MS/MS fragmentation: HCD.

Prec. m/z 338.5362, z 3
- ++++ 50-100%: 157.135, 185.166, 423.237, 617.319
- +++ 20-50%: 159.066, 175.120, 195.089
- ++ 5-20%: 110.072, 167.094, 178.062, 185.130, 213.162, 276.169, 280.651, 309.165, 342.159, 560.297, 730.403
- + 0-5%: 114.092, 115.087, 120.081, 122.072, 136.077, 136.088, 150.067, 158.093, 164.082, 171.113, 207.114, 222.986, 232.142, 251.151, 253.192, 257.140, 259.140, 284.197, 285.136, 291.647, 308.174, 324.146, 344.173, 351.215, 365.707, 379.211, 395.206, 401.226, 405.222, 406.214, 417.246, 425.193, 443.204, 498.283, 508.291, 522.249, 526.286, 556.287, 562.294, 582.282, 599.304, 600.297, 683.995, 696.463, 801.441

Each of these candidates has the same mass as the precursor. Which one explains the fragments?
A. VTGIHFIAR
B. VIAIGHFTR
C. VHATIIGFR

B: VIAIGHFTR.

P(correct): 99%
Ions assigned:
imm(H): 110.072
imm(F): 120.081
int. IA-CO: 157.135
y1-NH3: 158.093
int. GH-CO: 167.094
int. IG: 171.113
y1: 175.120
int. IA: 185.130
a2: 185.166
int. GH: 195.089
b2: 213.162
int. HF-CO: 257.140
y2-NH3: 259.140
y2: 276.169
y4^2: 280.651
b3: 284.197
int. HF: 285.136
int. IGH: 308.174
y5^2: 309.165
int. GHF: 342.159
y6^2: 365.707
int. AIGH: 379.211
y7^2: 401.226
y3-H2O: 405.222
y3-NH3: 406.214
y3: 423.237
int. GHFT: 443.204
y4: 560.297
y5-H2O: 599.304
y5-NH3: 600.297
y5: 617.319
y6: 730.403
y7: 801.441